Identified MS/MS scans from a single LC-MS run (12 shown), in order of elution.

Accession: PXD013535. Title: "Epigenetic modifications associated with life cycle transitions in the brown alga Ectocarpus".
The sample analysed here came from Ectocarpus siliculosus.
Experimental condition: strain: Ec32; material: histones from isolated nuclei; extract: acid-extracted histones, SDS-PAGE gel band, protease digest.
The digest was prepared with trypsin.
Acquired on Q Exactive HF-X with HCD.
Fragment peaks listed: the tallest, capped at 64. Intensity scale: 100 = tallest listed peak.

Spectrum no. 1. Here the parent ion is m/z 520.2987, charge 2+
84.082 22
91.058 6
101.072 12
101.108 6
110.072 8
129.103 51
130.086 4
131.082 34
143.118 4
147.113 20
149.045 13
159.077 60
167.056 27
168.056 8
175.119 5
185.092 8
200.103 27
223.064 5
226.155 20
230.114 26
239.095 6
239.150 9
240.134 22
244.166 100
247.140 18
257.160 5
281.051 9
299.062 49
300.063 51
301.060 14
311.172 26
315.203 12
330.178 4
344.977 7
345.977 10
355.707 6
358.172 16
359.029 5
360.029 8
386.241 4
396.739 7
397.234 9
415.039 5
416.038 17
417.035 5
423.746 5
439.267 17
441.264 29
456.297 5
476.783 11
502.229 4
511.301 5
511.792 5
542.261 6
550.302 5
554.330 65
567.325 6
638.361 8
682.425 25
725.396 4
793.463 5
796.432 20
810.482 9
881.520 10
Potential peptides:
  SAAQKPAAAPK: 99%
Modifications: none; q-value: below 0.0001; Organism: Ectocarpus siliculosus; Observed mass: 1038.583 Da
Peak annotations: 147.113 is y1, 244.166 is y2, 315.203 is y3, 386.241 is y4, 554.330 is y6, 682.425 is y7, 810.482 is y8, 881.520 is y9, 441.264 is y9²⁺, 476.783 is y10²⁺, 159.077 is b2, 230.114 is b3, 358.172 is b4, 725.396 is b8, 796.432 is b9, 129.103 is y1-H2O, 130.086 is y1-NH3, 226.155 is y2-H2O, 793.463 is y8-NH3, 397.234 is y8-NH3²⁺, 131.082 is a2, 330.178 is a4, 200.103 is internal AQ, 240.134 is internal PAA, 257.160 is internal QK, 311.172 is internal PAAA, 84.082 is imm(K-NH3), 101.072 is imm(Q), 101.108 is imm(K)

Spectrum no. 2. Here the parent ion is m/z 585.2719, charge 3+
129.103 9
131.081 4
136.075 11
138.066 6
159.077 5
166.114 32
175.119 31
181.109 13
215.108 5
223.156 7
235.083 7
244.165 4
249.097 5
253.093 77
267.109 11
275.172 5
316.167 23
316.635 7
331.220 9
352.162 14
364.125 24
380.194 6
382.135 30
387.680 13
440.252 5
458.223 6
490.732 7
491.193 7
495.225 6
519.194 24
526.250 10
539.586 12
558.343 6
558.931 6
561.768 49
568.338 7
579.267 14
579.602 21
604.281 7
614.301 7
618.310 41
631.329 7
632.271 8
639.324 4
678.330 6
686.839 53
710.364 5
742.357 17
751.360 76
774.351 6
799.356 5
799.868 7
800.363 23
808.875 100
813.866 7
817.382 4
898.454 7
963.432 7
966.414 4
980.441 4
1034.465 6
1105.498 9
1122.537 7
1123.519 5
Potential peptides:
  HDEHIAAYGEGNERR: 99%
Modifications: none; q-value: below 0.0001; Observed mass: 1752.794 Da
Peak annotations: 175.119 is y1, 331.220 is y2, 166.114 is y2²⁺, 631.329 is y5, 316.167 is y5²⁺, 490.732 is y8²⁺, 526.250 is y9²⁺, 1122.537 is y10, 561.768 is y10²⁺, 618.310 is y11²⁺, 686.839 is y12²⁺, 751.360 is y13²⁺, 808.875 is y14²⁺, 539.586 is y14³⁺, 253.093 is b2, 382.135 is b3, 519.194 is b4, 352.162 is b6²⁺, 774.351 is b7, 387.680 is b7²⁺, 614.301 is y5-NH3, 742.357 is y6-H2O, 800.363 is y7-NH3, 963.432 is y8-NH3, 1034.465 is y9-NH3, 1105.498 is y10-NH3, 678.330 is y12-NH3²⁺, 799.868 is y14-H2O²⁺, 235.083 is b2-H2O, 364.125 is b3-H2O, 579.267 is p-H2O³⁺, 579.602 is p-NH3³⁺, 249.097 is internal EH-H2O, 267.109 is internal EH, 380.194 is internal EHI, 136.075 is imm(Y)

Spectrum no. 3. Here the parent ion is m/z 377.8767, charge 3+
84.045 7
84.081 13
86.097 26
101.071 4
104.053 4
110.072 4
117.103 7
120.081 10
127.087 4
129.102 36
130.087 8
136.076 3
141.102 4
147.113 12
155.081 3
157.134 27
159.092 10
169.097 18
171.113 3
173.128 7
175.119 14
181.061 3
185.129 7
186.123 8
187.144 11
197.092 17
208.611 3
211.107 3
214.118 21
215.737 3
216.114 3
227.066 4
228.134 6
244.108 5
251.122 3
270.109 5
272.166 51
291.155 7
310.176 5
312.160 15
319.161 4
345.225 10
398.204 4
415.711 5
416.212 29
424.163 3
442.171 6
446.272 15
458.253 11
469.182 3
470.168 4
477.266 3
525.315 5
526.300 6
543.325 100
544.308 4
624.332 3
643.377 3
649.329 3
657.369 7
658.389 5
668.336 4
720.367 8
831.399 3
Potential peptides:
  AIVQATTHYK: 99%
Modifications: none; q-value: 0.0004; Organism: Ectocarpus siliculosus; Observed mass: 1130.608 Da
Peak annotations: 147.113 is y1, 310.176 is y2, 649.329 is y5, 720.367 is y6, 185.129 is b2, 129.102 is y1-H2O, 130.087 is y1-NH3, 831.399 is y7-NH3, 415.711 is y7-H2O²⁺, 157.134 is a2, 84.045 is imm(Q-NH3), 84.081 is imm(K-NH3), 86.097 is imm(L/I), 101.071 is imm(Q), 110.072 is imm(H), 136.076 is imm(Y)

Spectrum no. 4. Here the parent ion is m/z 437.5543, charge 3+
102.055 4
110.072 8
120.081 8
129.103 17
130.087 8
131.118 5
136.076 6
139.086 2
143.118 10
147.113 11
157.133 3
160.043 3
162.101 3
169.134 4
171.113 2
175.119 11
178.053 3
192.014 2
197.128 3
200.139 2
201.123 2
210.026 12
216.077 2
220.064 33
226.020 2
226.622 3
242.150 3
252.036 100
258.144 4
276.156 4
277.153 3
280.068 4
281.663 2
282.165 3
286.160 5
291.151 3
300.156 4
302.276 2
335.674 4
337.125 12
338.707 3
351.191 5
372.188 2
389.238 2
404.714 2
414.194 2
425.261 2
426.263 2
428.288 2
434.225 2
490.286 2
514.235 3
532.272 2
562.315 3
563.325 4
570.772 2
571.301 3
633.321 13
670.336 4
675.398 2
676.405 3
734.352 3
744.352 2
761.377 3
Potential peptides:
  GIIAESHFDHGK: 90%
Modifications: none; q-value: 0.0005; Organism: Ectocarpus siliculosus; Observed mass: 1309.641 Da
Peak annotations: 147.113 is y1, 414.194 is y7²⁺, 514.235 is y9²⁺, 570.772 is y10²⁺, 171.113 is b2, 129.103 is y1-H2O, 130.087 is y1-NH3, 143.118 is a2, 102.055 is imm(E), 110.072 is imm(H), 120.081 is imm(F)

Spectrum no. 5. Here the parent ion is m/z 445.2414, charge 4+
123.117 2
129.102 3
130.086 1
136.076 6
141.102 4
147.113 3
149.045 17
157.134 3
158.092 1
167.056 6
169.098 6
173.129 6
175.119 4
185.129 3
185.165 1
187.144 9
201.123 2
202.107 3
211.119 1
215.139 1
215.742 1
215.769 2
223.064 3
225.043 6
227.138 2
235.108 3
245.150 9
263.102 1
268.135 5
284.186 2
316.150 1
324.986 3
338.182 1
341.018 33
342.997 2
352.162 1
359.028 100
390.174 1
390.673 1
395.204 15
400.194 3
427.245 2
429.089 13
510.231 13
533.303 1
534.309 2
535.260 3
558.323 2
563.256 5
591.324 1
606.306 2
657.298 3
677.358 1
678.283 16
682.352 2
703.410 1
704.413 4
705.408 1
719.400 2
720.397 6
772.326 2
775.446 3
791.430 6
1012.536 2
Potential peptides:
  TISLDVHPDKNPTAAAK: 90%
Modifications: none; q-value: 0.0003; Organism: Ectocarpus siliculosus; Observed mass: 1776.936 Da
Peak annotations: 147.113 is y1, 558.323 is y6, 1012.536 is y10, 338.182 is y10³⁺, 682.352 is y13²⁺, 215.139 is b2, 129.102 is y1-H2O, 130.086 is y1-NH3, 201.123 is y2-NH3, 187.144 is a2
Looks chimeric with: ARDGYDFDGYR, charge 3, m/z 445.53; its peaks: 175.119 is y1, 395.204 is y3, 400.194 is b4, 510.231 is y4, 563.256 is b5, 657.298 is y5, 678.283 is b6, 772.326 is y6

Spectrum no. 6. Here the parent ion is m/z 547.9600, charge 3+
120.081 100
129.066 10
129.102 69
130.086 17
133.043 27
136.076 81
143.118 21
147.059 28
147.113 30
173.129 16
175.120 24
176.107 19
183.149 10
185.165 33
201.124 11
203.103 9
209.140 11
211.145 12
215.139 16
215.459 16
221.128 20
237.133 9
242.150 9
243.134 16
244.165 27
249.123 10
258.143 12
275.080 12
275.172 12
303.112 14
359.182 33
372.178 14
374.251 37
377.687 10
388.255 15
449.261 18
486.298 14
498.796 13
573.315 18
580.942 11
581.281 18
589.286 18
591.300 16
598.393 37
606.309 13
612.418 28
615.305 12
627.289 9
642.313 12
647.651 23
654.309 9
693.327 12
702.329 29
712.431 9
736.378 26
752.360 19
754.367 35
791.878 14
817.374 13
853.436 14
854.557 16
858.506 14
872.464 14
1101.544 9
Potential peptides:
  QKDLEGVC[Carbamidomethyl]NPIIQK: 90%
Modifications: carbamidomethylation on C8; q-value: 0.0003; Organism: Ectocarpus siliculosus; Observed mass: 1640.858 Da
Peak annotations: 147.113 is y1, 275.172 is y2, 388.255 is y3, 598.393 is y5, 712.431 is y6, 872.464 is y7, 129.102 is y1-H2O, 130.086 is y1-NH3, 258.143 is y2-NH3, 120.081 is b2-H2O²⁺, 654.309 is b6-NH3, 133.043 is imm(C(cam))

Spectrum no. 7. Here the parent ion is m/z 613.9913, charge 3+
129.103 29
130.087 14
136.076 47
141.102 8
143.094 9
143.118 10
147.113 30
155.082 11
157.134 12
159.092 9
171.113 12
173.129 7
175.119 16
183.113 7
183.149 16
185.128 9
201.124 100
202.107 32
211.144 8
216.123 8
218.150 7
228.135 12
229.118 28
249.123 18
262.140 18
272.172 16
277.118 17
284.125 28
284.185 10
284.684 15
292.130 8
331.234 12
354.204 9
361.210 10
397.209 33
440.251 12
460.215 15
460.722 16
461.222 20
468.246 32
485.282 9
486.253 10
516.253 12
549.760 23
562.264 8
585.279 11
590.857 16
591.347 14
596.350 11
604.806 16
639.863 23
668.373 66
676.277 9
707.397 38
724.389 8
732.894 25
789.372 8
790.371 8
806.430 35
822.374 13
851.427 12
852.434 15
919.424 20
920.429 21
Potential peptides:
  DIFEGPPARPTGIQVDK: 90%
Modifications: none; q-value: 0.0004; Organism: Ectocarpus siliculosus; Observed mass: 1838.952 Da
Peak annotations: 147.113 is y1, 262.140 is y2, 361.210 is y3, 639.863 is y12²⁺, 668.373 is y13²⁺, 732.894 is y14²⁺, 806.430 is y15²⁺, 229.118 is b2, 129.103 is y1-H2O, 130.087 is y1-NH3, 724.389 is y14-NH3²⁺, 201.124 is a2, 284.125 is internal EGP

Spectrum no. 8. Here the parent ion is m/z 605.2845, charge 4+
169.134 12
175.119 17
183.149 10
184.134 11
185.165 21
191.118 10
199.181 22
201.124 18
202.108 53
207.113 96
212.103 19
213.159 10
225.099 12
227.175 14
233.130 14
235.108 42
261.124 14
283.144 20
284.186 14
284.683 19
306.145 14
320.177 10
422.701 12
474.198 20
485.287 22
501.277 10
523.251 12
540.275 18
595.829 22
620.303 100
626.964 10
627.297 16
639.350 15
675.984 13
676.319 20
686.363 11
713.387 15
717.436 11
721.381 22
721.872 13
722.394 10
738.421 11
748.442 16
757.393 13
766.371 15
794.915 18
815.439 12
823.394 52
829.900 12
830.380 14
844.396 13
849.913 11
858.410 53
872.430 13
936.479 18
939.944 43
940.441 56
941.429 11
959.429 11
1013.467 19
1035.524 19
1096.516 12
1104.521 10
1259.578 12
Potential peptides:
  YASAFYGPFRDALDSHPGFGDK: 90%
Modifications: none; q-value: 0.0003; Organism: Ectocarpus siliculosus; Observed mass: 2417.109 Da
Peak annotations: 523.251 is y5, 620.303 is y6, 844.396 is y8, 422.701 is y8²⁺, 959.429 is y9, 829.900 is y15²⁺, 858.410 is y16²⁺, 939.944 is y17²⁺, 626.964 is y17³⁺, 1013.467 is y18²⁺, 675.984 is y18³⁺, 235.108 is b2, 207.113 is a2, 306.145 is internal SAF, 474.198 is internal PGFGD, 627.297 is y17³⁺+i, 676.319 is y18³⁺+i, 940.441 is y17²⁺+i

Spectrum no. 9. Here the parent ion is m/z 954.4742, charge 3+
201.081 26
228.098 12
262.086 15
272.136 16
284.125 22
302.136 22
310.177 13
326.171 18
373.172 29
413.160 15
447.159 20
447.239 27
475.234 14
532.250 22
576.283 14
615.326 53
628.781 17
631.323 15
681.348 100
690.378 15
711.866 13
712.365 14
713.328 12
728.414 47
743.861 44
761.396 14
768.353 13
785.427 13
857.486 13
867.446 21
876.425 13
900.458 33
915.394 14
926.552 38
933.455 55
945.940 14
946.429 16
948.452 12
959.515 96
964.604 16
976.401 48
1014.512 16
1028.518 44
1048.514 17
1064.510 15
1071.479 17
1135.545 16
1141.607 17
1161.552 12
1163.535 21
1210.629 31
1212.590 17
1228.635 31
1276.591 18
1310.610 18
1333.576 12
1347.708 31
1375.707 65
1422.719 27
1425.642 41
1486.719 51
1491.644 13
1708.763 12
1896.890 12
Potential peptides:
  RDPFVIGDQLSFPLDM[Oxidation]FSVPHHYK: 99%
Modifications: oxidation on M16; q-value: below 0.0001; Organism: Ectocarpus siliculosus; Observed mass: 2860.401 Da
Peak annotations: 310.177 is y2, 447.239 is y3, 681.348 is y5, 867.446 is y7, 1014.512 is y8, 1161.552 is y9, 1276.591 is y10, 1486.719 is y12, 743.861 is y12²⁺, 272.136 is b2, 615.326 is b5, 728.414 is b6, 785.427 is b7, 900.458 is b8, 1028.518 is b9, 1141.607 is b10, 1228.635 is b11, 1375.707 is b12, 1212.590 is y10-CH4SO, 1422.719 is y12-CH4SO, 711.866 is y12-CH4SO²⁺, 1210.629 is b11-H2O, 1347.708 is a12, 326.171 is internal PLD, 712.365 is y12-CH4SO²⁺+i

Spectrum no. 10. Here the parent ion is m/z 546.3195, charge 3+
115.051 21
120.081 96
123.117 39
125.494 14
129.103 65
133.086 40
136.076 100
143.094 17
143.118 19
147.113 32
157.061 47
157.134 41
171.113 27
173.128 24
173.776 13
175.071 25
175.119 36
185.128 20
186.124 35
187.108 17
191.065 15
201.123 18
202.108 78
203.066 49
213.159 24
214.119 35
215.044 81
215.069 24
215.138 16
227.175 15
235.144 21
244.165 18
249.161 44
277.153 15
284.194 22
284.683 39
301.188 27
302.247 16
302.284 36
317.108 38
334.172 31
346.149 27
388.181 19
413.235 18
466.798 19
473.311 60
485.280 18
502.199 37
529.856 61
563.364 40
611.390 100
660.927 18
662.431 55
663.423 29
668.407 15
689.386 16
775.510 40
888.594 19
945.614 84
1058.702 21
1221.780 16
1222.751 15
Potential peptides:
  SDNVYLGLLVKLFR: 99%
Modifications: none; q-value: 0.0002; Organism: Ectocarpus siliculosus; Observed mass: 1635.937 Da
Peak annotations: 175.119 is y1, 563.364 is y4, 662.431 is y5, 775.510 is y6, 888.594 is y7, 945.614 is y8, 473.311 is y8²⁺, 1058.702 is y9, 529.856 is y9²⁺, 1221.780 is y10, 611.390 is y10²⁺, 660.927 is y11²⁺, 203.066 is b2, 317.108 is b3, 175.071 is a2, 143.118 is internal LG-CO, 171.113 is internal LG, 186.124 is internal NV-CO, 213.159 is internal LV, 214.119 is internal NV, 227.175 is internal LL, 249.161 is internal YL-CO, 277.153 is internal YL, 284.194 is internal LGL, 334.172 is internal YLG, 120.081 is imm(F), 136.076 is imm(Y)

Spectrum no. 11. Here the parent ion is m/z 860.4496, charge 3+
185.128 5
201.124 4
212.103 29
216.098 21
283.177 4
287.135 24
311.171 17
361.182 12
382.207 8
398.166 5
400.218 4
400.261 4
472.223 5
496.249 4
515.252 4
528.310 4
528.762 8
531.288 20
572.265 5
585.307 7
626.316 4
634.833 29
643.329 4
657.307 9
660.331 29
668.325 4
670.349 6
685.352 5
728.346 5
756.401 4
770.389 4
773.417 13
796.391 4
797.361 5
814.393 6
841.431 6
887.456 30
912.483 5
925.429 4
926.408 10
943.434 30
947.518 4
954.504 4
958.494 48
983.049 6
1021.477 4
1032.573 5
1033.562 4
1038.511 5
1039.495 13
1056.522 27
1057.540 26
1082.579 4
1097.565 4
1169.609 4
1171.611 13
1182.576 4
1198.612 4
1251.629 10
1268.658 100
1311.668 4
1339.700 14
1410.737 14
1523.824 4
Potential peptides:
  TNALGDLEEIIAAPNVANIEGIGER: 99%
Modifications: none; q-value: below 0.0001; Organism: Ectocarpus siliculosus; Observed mass: 2578.327 Da
Peak annotations: 361.182 is y3, 531.288 is y5, 660.331 is y6, 773.417 is y7, 887.456 is y8, 958.494 is y9, 1171.611 is y11, 1268.658 is y12, 634.833 is y12²⁺, 1339.700 is y13, 670.349 is y13²⁺, 1410.737 is y14, 1523.824 is y15, 216.098 is b2, 287.135 is b3, 400.218 is b4, 572.265 is b6, 685.352 is b7, 814.393 is b8, 943.434 is b9, 1056.522 is b10, 1169.609 is b11, 1311.668 is b13, 1251.629 is y12-NH3, 626.316 is y12-NH3²⁺, 382.207 is b4-H2O, 668.325 is b7-NH3, 796.391 is b8-H2O, 797.361 is b8-NH3, 925.429 is b9-H2O, 926.408 is b9-NH3, 1038.511 is b10-H2O, 1039.495 is b10-NH3, 185.128 is internal AL, 212.103 is internal PN, 311.171 is internal PNV, 496.249 is internal PNVAN

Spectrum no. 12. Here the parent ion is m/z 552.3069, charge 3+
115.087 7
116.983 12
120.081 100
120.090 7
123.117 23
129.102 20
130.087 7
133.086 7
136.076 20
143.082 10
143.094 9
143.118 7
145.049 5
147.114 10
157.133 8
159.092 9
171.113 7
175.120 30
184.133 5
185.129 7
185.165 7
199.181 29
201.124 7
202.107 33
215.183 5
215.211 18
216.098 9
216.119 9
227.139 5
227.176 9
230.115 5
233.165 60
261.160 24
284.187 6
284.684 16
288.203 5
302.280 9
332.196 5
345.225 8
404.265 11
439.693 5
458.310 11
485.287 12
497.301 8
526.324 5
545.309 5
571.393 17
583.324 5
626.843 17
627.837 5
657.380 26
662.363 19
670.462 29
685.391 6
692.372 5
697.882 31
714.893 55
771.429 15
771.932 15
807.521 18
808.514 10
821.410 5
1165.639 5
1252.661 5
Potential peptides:
  FLAASGDWHVILAVR: 99%
Modifications: none; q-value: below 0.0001; Organism: Ectocarpus siliculosus; Observed mass: 1653.899 Da
Peak annotations: 175.120 is y1, 345.225 is y3, 458.310 is y4, 571.393 is y5, 670.462 is y6, 807.521 is y7, 404.265 is y7²⁺, 497.301 is y8²⁺, 1165.639 is y10, 583.324 is y10²⁺, 626.843 is y11²⁺, 662.363 is y12²⁺, 697.882 is y13²⁺, 261.160 is b2, 332.196 is b3, 233.165 is a2, 115.087 is internal AA-CO, 143.082 is internal AA, 143.118 is internal AV-CO, 157.133 is internal LA-CO, 171.113 is internal AV, 185.129 is internal LA, 199.181 is internal IL-CO, 216.098 is internal ASG, 227.176 is internal IL, 230.115 is internal AAS, 120.081 is imm(F), 159.092 is imm(W)